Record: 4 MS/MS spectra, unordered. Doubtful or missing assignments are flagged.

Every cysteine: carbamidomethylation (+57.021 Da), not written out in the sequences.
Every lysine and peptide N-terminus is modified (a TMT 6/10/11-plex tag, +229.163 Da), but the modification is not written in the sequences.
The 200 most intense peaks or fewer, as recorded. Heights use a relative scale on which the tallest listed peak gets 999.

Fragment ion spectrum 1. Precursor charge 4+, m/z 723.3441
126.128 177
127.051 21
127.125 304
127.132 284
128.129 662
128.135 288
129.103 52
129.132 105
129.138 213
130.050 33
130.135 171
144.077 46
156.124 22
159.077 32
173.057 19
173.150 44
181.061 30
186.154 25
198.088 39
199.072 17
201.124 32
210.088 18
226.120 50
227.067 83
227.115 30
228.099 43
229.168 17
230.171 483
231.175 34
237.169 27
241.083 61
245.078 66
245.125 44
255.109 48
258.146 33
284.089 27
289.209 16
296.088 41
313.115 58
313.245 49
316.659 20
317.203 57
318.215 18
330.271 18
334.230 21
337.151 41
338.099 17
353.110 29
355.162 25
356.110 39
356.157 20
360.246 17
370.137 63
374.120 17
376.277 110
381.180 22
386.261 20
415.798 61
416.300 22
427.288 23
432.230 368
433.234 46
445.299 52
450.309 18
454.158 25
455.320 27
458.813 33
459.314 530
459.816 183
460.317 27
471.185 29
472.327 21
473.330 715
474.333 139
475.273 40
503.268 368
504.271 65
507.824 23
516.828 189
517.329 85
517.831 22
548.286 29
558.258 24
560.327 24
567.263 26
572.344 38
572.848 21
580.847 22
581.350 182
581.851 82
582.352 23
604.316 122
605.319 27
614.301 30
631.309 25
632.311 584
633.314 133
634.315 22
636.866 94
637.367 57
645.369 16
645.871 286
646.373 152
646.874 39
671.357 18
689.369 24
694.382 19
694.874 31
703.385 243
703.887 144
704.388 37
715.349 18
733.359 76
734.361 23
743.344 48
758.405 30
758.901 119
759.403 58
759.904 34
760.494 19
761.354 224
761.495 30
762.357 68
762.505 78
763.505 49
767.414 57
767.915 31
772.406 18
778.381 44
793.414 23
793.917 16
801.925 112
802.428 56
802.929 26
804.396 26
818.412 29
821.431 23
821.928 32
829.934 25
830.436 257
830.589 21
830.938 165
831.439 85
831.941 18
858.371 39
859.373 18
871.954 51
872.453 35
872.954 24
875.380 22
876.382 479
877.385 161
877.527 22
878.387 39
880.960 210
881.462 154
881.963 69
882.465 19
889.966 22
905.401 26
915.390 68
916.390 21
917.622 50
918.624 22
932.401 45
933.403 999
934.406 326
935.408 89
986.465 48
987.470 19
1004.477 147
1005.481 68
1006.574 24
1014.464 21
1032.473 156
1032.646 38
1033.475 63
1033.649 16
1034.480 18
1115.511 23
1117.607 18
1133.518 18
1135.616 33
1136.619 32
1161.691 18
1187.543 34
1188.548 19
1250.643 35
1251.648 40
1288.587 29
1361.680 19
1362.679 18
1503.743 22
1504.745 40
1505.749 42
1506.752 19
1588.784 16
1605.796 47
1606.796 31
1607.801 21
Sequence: SDAEEDGVTGS[Phospho]QDEEDSKPK
Reliability: very strong, 98%
Alternatives: none
Formula: C107[13C]12H192N26[15N]3O51P | Calculated monoisotopic mass: 2889.3373 Da | Precursor error: +3.4 ppm | Bond coverage: 18 of 19
Peak assignments:
mz,ion
376.28,y1
473.33,y2
237.17,y2(2+)
830.59,y3
415.80,y3(2+)
917.62,y4
459.31,y4(2+)
1032.65,y5
516.83,y5(2+)
1161.69,y6
581.35,y6(2+)
645.87,y7(2+)
703.39,y8(2+)
767.41,y9(2+)
317.20,b1
432.23,b2
503.27,b3
632.31,b4
761.35,b5
876.38,b6
933.40,b7
1032.47,b8
1133.52,b9
455.32,y2-18
450.31,y4-18(2+)
507.82,y5-18(2+)
572.34,y6-18(2+)
636.87,y7-18(2+)
694.38,y8-18(2+)
694.87,y8-17(2+)
758.41,y9-18(2+)
758.90,y9-17(2+)
801.93,y10-98(2+)
830.44,y11-98(2+)
880.96,y12-98(2+)
614.30,b4-18
743.34,b5-18
858.37,b6-18
915.39,b7-18
1014.46,b8-18
1115.51,b9-18
289.21,a1
475.27,a3
604.32,a4
733.36,a5
905.40,a7
1004.48,a8
159.08,internal-TG
173.06,internal-DG
201.12,internal-VT
227.07,internal-ED-18
245.08,internal-ED
258.15,internal-GVT
356.11,internal-EED-18
374.12,internal-EED
427.29,internal-SK-18
445.30,internal-SK
560.33,internal-DSK
689.37,internal-EDSK
230.17,tag ion
126.13,tag reporter
127.13,tag reporter
127.13,tag reporter
128.13,tag reporter
128.14,tag reporter
129.13,tag reporter
129.14,tag reporter
130.14,tag reporter
231.18,tag ion M+1
416.30,y3(2+) M+1
433.23,b2 M+1
459.82,y4(2+) M+1
460.32,y4(2+) M+2
474.33,y2 M+1
504.27,b3 M+1
517.33,y5(2+) M+1
517.83,y5(2+) M+2
572.85,y6-18(2+) M+1
581.85,y6(2+) M+1
582.35,y6(2+) M+2
605.32,a4 M+1
633.31,b4 M+1
634.32,b4 M+2
637.37,y7-18(2+) M+1
646.37,y7(2+) M+1
646.87,y7(2+) M+2
703.89,y8(2+) M+1
704.39,y8(2+) M+2
734.36,a5 M+1
759.40,y9-17(2+) M+1
759.90,y9-17(2+) M+2
762.36,b5 M+1
767.92,y9(2+) M+1
802.43,y10-98(2+) M+1
802.93,y10-98(2+) M+2
830.94,y11-98(2+) M+1
831.44,y11-98(2+) M+2
831.94,y11-98(2+) M+3
859.37,b6-18 M+1
877.39,b6 M+1
878.39,b6 M+2
881.46,y12-98(2+) M+1
881.96,y12-98(2+) M+2
882.47,y12-98(2+) M+3
916.39,b7-18 M+1
918.62,y4 M+1
934.41,b7 M+1
935.41,b7 M+2
1005.48,a8 M+1
1033.48,b8 M+1
1033.65,y5 M+1
1034.48,b8 M+2

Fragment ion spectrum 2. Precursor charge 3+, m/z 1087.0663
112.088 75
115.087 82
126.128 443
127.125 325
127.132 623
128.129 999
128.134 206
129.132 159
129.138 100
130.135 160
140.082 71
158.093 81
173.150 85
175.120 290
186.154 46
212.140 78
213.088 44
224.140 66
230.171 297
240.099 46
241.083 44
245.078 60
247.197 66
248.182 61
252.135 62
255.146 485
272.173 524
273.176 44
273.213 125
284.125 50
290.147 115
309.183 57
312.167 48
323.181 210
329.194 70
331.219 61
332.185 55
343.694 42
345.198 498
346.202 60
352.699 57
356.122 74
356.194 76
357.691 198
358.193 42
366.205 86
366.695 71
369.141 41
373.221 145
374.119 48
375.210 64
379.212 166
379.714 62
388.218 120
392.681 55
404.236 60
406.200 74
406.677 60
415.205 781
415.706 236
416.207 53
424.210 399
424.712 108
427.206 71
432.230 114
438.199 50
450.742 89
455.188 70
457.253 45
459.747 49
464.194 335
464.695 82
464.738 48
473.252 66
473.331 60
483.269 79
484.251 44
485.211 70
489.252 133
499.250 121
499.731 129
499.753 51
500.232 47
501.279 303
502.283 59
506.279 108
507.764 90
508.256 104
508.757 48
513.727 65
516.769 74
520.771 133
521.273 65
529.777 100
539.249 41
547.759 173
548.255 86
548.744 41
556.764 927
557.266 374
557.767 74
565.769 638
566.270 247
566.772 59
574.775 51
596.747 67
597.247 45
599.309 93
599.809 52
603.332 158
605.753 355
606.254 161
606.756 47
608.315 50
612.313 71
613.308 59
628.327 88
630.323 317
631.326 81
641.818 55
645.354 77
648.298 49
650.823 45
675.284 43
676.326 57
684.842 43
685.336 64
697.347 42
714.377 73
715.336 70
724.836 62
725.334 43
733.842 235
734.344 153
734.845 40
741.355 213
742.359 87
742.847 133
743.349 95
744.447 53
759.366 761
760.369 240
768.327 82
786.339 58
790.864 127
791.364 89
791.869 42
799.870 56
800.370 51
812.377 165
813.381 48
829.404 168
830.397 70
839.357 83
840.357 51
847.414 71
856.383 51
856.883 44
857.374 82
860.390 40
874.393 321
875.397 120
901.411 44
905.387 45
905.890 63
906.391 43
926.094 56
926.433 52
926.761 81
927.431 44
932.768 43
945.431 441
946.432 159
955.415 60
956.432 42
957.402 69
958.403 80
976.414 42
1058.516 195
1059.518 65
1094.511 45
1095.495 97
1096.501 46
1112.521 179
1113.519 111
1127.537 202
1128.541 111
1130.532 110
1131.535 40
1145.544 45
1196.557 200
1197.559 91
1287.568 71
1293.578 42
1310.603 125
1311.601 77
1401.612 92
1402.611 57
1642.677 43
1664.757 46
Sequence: DSGRS[Phospho]DVS[Phospho]DIGS[Phospho]DNCS[Phospho]LADEEQTPR
Reliability: very strong, 99%
Alternatives: none
Formula: C112[13C]4H192N35[15N]O63P4S | Calculated monoisotopic mass: 3258.1703 Da | Precursor error: +2.1 ppm | Bond coverage: 16 of 24
Peak assignments:
mz,ion
175.12,y1
272.17,y2
373.22,y3
501.28,y4
630.32,y5
759.37,y6
874.39,y7
945.43,y8
1058.52,y9
345.20,b1
432.23,b2
489.25,b3
645.35,b4
323.18,b4(2+)
406.68,b5(2+)
464.19,b6(2+)
513.73,b7(2+)
158.09,y1-17
255.15,y2-17
356.19,y3-17
483.27,y4-18
484.25,y4-17
612.31,y5-18
741.36,y6-18
856.38,y7-18
857.37,y7-17
1127.54,y10-98
1287.57,y11-98
1401.61,y12-98
628.33,b4-17
714.38,b5-98
357.69,b5-98(2+)
829.40,b6-98
415.21,b6-98(2+)
455.19,b6-18(2+)
464.74,b7-98(2+)
605.75,b9-98(2+)
404.24,a2
245.08,internal-DE
374.12,internal-DEE
112.09,imm(R-17)
230.17,tag ion
126.13,tag reporter
127.13,tag reporter
127.13,tag reporter
128.13,tag reporter
128.13,tag reporter
129.13,tag reporter
129.14,tag reporter
130.14,tag reporter
273.18,y2 M+1
346.20,b1 M+1
358.19,b5-98(2+) M+1
415.71,b6-98(2+) M+1
416.21,b6-98(2+) M+2
464.70,b6(2+) M+1
502.28,y4 M+1
606.25,b9-98(2+) M+1
606.76,b9-98(2+) M+2
613.31,y5-18 M+1
631.33,y5 M+1
742.36,y6-18 M+1
760.37,y6 M+1
830.40,b6-98 M+1
875.40,y7 M+1
946.43,y8 M+1
1059.52,y9 M+1
1128.54,y10-98 M+1
1402.61,y12-98 M+1

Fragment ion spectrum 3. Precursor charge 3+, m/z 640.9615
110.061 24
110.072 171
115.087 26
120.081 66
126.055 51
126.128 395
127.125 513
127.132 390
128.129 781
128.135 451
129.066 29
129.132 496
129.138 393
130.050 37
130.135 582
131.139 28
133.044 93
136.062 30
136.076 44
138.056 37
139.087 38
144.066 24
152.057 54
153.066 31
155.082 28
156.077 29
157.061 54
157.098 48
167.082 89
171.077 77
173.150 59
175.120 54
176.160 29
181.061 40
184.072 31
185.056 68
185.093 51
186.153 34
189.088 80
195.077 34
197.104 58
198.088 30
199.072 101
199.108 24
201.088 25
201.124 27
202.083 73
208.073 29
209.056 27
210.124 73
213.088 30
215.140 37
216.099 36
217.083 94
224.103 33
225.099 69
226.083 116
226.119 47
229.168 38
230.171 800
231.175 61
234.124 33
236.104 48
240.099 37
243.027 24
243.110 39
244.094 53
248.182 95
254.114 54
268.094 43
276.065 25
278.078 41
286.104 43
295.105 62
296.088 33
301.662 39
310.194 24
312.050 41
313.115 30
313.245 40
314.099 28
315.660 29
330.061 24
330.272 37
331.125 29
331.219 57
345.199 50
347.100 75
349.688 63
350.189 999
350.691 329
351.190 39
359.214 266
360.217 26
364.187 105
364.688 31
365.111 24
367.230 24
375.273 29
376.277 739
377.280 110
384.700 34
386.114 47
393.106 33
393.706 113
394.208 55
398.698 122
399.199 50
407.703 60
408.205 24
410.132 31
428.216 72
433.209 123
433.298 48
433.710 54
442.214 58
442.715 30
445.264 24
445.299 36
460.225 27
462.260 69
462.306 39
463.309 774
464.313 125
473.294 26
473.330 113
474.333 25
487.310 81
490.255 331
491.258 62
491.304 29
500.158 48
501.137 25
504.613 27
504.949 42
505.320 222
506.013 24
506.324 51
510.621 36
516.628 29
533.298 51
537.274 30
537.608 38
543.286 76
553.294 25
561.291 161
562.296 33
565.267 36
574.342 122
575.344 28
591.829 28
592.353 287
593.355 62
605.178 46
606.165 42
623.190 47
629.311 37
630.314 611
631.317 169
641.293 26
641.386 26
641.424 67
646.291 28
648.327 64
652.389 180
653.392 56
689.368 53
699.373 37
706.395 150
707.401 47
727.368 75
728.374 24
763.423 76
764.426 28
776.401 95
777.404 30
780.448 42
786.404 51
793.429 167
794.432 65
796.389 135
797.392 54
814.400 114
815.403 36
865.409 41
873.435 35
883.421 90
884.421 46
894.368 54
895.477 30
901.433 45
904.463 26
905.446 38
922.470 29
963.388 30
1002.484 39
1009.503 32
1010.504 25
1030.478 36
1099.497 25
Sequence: EMAS[Phospho]PSSESNESK
Reliability: strong, 90%
Alternatives: EMASPS[Phospho]SESNESK (very weak, 5%)
The site of the modification is ambiguous.
Formula: C69[13C]8H128N17[15N]2O33PS | Calculated monoisotopic mass: 1919.8589 Da | Precursor error: +1.9 ppm | Bond coverage: 10 of 12
Peak assignments, taking the likeliest candidate:
mz,ion
376.28,y1
463.31,y2
592.35,y3
706.40,y4
793.43,y5
922.47,y6
1009.50,y7
359.21,b1
490.26,b2
561.29,b3
445.30,y2-18
574.34,y3-18
689.37,y4-17
776.40,y5-17
904.46,y6-18
905.45,y6-17
543.29,b3-18
630.31,b4-98
727.37,b5-98
814.40,b6-98
894.37,b6-18
901.43,b7-98
1030.48,b8-98
331.22,a1
462.26,a2
533.30,a3
313.12,internal-ESN-18
331.13,internal-ESN
230.17,tag ion
126.13,tag reporter
127.13,tag reporter
127.13,tag reporter
128.13,tag reporter
128.14,tag reporter
129.13,tag reporter
129.14,tag reporter
130.14,tag reporter
131.14,tag reporter
231.18,tag ion M+1
360.22,b1 M+1
377.28,y1 M+1
464.31,y2 M+1
491.26,b2 M+1
562.30,b3 M+1
575.34,y3-18 M+1
593.36,y3 M+1
631.32,b4-98 M+1
707.40,y4 M+1
728.37,b5-98 M+1
777.40,y5-17 M+1
794.43,y5 M+1
815.40,b6-98 M+1
1010.50,y7 M+1

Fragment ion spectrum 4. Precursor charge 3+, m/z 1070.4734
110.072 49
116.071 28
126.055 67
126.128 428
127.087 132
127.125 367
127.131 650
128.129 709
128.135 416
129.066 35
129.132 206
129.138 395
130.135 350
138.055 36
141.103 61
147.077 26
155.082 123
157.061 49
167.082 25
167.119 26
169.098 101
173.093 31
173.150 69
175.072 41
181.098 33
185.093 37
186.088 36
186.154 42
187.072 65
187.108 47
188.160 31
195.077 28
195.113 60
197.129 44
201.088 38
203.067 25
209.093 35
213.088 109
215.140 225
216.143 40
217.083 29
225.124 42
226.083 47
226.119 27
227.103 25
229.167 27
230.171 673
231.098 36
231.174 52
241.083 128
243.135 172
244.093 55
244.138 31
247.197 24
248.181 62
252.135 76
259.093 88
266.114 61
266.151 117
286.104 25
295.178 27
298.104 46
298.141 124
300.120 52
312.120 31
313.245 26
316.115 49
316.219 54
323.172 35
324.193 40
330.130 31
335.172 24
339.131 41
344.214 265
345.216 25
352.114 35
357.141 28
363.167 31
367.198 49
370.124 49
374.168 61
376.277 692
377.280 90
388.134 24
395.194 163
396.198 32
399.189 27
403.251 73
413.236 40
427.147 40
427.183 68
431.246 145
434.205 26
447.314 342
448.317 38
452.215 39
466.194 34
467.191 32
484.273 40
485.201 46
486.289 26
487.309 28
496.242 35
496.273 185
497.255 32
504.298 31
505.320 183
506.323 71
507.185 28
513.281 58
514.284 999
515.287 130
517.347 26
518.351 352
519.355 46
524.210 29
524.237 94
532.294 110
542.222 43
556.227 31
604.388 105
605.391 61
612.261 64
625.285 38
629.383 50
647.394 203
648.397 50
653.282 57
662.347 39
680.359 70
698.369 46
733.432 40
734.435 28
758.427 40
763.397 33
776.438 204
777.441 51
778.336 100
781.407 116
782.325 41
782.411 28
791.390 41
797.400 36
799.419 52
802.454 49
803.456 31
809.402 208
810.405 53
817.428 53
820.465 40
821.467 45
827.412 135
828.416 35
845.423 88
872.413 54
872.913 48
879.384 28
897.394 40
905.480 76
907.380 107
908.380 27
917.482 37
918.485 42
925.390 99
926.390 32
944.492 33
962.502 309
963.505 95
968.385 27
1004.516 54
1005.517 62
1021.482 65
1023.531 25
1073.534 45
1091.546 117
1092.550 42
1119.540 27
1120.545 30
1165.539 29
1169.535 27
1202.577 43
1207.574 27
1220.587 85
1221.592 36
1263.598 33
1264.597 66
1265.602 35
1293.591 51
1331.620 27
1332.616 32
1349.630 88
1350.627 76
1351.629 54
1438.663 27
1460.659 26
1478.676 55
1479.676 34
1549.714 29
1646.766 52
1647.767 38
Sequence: NST[Phospho]PSEPDSGQGPPAEEEEGEEEAAK
Reliability: moderate, 80%
Alternatives: NSTPS[Phospho]EPDSGQGPPAEEEEGEEEAAK (very weak, 10%); NS[Phospho]TPSEPDSGQGPPAEEEEGEEEAAK (very weak, 5%)
The site of the modification is ambiguous.
Peak assignments, taking the likeliest candidate:
mz,ion
376.28,y1
447.31,y2
518.35,y3
647.39,y4
776.44,y5
905.48,y6
962.50,y7
1091.55,y8
1220.59,y9
1349.63,y10
1478.68,y11
1549.71,y12
1646.77,y13
872.41,y14(2+)
344.21,b1
431.25,b2
612.26,b3
925.39,b6
629.38,y4-18
758.43,y5-18
944.49,y7-18
1073.53,y8-18
1202.58,y9-18
1331.62,y10-18
1332.62,y10-17
1460.66,y11-18
413.24,b2-18
514.28,b3-98
698.37,b5-98
778.34,b5-18
827.41,b6-98
907.38,b6-18
316.22,a1
403.25,a2
897.39,a6
127.09,internal-GP-28
141.10,internal-PA-28
155.08,internal-GP
167.08,internal-PS-18
167.12,internal-PP-28
169.10,internal-PA
173.09,internal-AE-28
175.07,internal-DS-28
185.09,internal-PS
186.09,internal-GQ
187.07,internal-EG
195.11,internal-PP
201.09,internal-AE
203.07,internal-DS
209.09,internal-EP-18
213.09,internal-PD
217.08,internal-SE
227.10,internal-EP
231.10,internal-EE-28
241.08,internal-EE-18
252.14,internal-GPP
259.09,internal-EE
266.15,internal-PPA
298.10,internal-EEG-18
298.14,internal-PAE
300.12,internal-PDS
312.12,internal-AEE-18
316.12,internal-EEG
323.17,internal-GPPA
330.13,internal-AEE
357.14,internal-PDSG
370.12,internal-EEE-18
388.13,internal-EEE
395.19,internal-PPAE
427.18,internal-PAEE
485.20,internal-PDSGQ
524.24,internal-PPAEE
542.22,internal-PDSGQG
556.23,internal-PAEEE
653.28,internal-PPAEEE
230.17,tag ion
126.13,tag reporter
127.13,tag reporter
127.13,tag reporter
128.13,tag reporter
128.14,tag reporter
129.13,tag reporter
129.14,tag reporter
130.14,tag reporter
231.17,tag ion M+1
345.22,b1 M+1
377.28,y1 M+1
396.20,internal-PPAE M+1
448.32,y2 M+1
515.29,b3-98 M+1
519.36,y3 M+1
648.40,y4 M+1
777.44,y5 M+1
828.42,b6-98 M+1
872.91,y14(2+) M+1
908.38,b6-18 M+1
926.39,b6 M+1
963.51,y7 M+1
1092.55,y8 M+1
1221.59,y9 M+1
1350.63,y10 M+1
1351.63,y10 M+2
1479.68,y11 M+1
1647.77,y13 M+1

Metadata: The biological source of the sample is Mus musculus. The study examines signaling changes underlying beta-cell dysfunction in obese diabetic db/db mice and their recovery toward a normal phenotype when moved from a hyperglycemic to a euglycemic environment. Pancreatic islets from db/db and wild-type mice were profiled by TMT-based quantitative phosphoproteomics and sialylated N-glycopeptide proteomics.